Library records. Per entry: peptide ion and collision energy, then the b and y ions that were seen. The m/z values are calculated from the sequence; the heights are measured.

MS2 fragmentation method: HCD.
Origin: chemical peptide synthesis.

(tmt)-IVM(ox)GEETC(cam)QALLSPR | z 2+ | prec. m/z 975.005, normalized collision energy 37
175.119 15 y1
272.172 22 y2
343.254 100 b1
359.204 16 y3
442.323 50 b2
472.288 12 y4
585.372 8 y5
589.358 7 b3
656.409 7 y6
775.422 4 b5
784.468 10 y7
904.465 6 b6
944.498 19 y8
1005.512 5 b7
1045.546 20 y9
1165.543 2 b8
1174.589 16 y10
1293.602 3 b9
1303.631 8 y11
1360.653 38 y12
1364.639 4 b10
1507.688 3 y13
1606.756 4 y14

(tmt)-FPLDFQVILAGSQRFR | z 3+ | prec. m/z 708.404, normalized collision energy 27
175.119 19 y1
322.187 3 y2
377.239 38 b1
467.764 3 y8^2
573.841 100 y10^2
587.375 6 b3
711.404 53 y12^2
750.401 9 y6
768.918 3 y13^2
821.438 12 y7
849.471 12 b5
873.986 78 y15^2
901.512 6 b14^2
934.522 12 y8
975.046 12 b15^2
977.529 25 b6
1047.606 6 y9
1076.598 19 b7
1146.674 3 y10
1189.682 6 b8

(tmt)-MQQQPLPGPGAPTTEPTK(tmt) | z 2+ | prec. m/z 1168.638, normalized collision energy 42
361.211 67 b1
376.276 45 y1
477.323 11 y2
489.269 69 b2
574.376 100 y3
617.328 59 b3
703.419 8 y4
745.386 62 b4
804.466 7 y5
842.439 11 b5
905.514 3 y6
955.523 11 b6
1002.567 19 y7
1073.604 2 y8
1109.598 2 b8
1130.625 1 y9
1227.678 3 y10
1284.700 1 y11
1381.752 3 y12

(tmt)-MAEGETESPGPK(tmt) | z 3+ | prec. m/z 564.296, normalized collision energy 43
237.168 36 y2^2
314.205 24 y4^2
361.211 30 b1
376.276 69 y1
432.248 28 b2
473.328 100 y2
530.350 90 y3
561.290 56 b3
618.312 39 b4
627.403 62 y4
747.354 58 b5
848.402 24 b6
977.445 11 b7
1064.477 5 b8

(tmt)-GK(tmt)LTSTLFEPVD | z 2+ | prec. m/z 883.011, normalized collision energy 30
233.113 4 y2
330.166 37 y3
459.209 3 y4
523.834 8 b6^2
580.376 25 b7^2
644.450 1 b2
653.910 27 b8^2
718.432 100 b9^2
757.534 1 b3
766.958 21 b10^2
816.492 16 b11^2
858.581 1 b4
945.613 1 b5
1046.661 3 b6
1159.745 6 b7
1306.813 7 b8
1435.856 23 b9

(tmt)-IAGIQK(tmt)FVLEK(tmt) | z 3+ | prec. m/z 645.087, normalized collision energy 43
343.254 100 b1
376.276 92 y1
414.291 51 b2
471.313 58 b3
505.318 49 y2
535.360 38 b6^2
584.397 33 b4
608.895 44 b7^2
611.402 10 y6^2
618.402 60 y3
658.429 33 b8^2
675.431 11 y7^2
712.456 20 b5
714.971 12 b9^2
717.471 29 y4
731.974 2 y8^2
760.484 15 y9^2
779.492 12 b10^2
796.003 29 y10^2
864.539 26 y5
1069.713 1 b6
1221.797 2 y6
1315.850 1 b8